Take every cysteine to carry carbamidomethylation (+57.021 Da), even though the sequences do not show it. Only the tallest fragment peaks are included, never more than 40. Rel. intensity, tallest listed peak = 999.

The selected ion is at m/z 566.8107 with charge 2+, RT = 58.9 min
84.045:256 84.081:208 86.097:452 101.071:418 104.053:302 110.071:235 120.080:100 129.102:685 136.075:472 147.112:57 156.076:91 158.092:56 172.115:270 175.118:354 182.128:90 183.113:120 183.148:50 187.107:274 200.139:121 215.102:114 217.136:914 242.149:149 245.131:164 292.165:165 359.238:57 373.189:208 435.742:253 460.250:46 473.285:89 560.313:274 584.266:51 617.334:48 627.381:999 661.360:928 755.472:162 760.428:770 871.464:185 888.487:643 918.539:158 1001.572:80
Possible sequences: {"MLQVTSNALR": "99%"}
Modified residues: none; Elemental formula: C47H85N15O15S; Calculated mass: 1131.6070 Da; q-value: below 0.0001; Source protein: Dynamin-like GTPase OPA1, mitochondrial (MEDL_40727, A0A8S3TBF0); Organism: Mytilus edulis; Measured neutral mass: 1131.607 Da
Matched peaks:
- y(1) +R, 175.118
- y(3) +AL, 359.238
- y(4) +N, 473.285
- y(5) +S, 560.313
- y(6) +T, 661.360
- y(7) +V, 760.428
- y(8) +Q, 888.487
- y(9) +L, 1001.572
- b(2) +ML, 245.131
- b(3) +Q, 373.189
- y(1)-17, 158.092
- y(8)-17, 871.464
- y(8)-18^2+, 435.742
- a(2), 217.136
- int LQ, 242.149
- imm. Q-17, 84.045
- imm. L/I, 86.097
- imm. Q, 101.071
- imm. M, 104.053

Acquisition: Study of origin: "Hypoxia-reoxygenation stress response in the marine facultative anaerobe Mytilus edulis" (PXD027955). The analysed material came from Mytilus edulis. Experimental condition: material: digestive gland mitochondria; extract: phosphoprotein enrichment; treatment: hypoxia-reoxygenation (10 min anoxia, 15 min reoxygenation). Digestion enzyme: trypsin. Measurements were performed with Q Exactive as the instrument.